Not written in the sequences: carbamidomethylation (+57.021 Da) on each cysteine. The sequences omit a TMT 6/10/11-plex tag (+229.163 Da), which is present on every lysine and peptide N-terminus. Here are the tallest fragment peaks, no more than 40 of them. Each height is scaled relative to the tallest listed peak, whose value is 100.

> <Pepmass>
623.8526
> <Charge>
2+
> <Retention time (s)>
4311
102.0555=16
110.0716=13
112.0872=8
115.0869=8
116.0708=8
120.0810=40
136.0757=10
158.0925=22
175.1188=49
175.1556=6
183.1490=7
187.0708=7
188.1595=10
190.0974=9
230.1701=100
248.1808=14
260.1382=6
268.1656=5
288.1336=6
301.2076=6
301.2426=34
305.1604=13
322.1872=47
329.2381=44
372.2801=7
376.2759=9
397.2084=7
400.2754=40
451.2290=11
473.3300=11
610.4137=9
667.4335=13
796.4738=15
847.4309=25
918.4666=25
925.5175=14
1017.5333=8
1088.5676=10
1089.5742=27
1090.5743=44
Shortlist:
  VAPLGEEFR, probability 0.99
Calculated monoisotopic mass: 1245.6920 Da
Precursor error: -1.1 ppm
Cleavages seen: 7 of 8
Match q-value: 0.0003
Source protein: Apolipoprotein A-I (APOA1, P15497)
Residues whose order the peaks leave open: P3-L4
Explained peaks: {"y1": 175.1188, "y2": 322.1872, "y3": 451.2290, "y7": 847.4309, "y8": 918.4666, "b1": 329.2381, "b2": 400.2754, "b4": 610.4137, "b5": 667.4335, "b6": 796.4738, "b7": 925.5175, "y1-NH3": 158.0925, "y2-NH3": 305.1604, "a1": 301.2426, "a2": 372.2801, "internal GE": 187.0708, "internal PLG": 268.1656, "internal PLGE": 397.2084, "immonium E": 102.0555, "immonium R-NH3": 112.0872, "immonium F": 120.0810, "whole tag": 230.1701}

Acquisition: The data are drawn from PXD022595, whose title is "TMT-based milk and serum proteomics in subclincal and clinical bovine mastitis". Organism(s): Bos taurus. The sample: material: serum. The digesting enzyme was trypsin. Instrument = Q Exactive.